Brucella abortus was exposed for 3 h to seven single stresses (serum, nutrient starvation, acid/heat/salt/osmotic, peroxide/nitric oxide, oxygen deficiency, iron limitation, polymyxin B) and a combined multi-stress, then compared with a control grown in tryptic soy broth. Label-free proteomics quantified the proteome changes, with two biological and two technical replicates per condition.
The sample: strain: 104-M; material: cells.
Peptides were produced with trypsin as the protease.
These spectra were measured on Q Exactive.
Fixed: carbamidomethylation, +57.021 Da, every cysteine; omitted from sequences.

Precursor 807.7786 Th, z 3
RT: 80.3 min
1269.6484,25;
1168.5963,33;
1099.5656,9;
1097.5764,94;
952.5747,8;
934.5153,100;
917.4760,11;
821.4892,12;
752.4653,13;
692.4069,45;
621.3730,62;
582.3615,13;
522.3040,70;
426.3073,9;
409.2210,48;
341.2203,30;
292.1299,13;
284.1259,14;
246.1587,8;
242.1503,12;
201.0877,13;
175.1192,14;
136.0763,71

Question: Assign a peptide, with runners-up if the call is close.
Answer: LGVALQGLSIAETAYQNAVIYAR, 98%

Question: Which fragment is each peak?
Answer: 175.12 y1, 246.16 y2, 409.22 y3, 522.30 y4, 621.37 y5, 692.41 y6, 934.52 y8, 1097.58 y9, 1168.60 y10, 1269.65 y11, 341.22 b4, 582.36 b6, 752.47 b8, 952.57 b10, 917.48 y8-NH3, 821.49 b9-H2O, 201.09 int(AE), 242.15 int(LQ), 292.13 int(YQ), 136.08 imm. Y

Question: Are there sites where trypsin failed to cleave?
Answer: None were missed.

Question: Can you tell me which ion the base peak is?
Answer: The signal at m/z 934.5153 corresponds to y8, namely the last 8 residues (QNAVIYAR), charge 1+.

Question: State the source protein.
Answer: 3-methylmercaptopropionyl-CoA dehydrogenase (BruAb2_0437, Q578S3), residues 297 to 319.

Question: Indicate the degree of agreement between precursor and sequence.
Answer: theoretical_mz=807.7761; error=+3.1 ppm.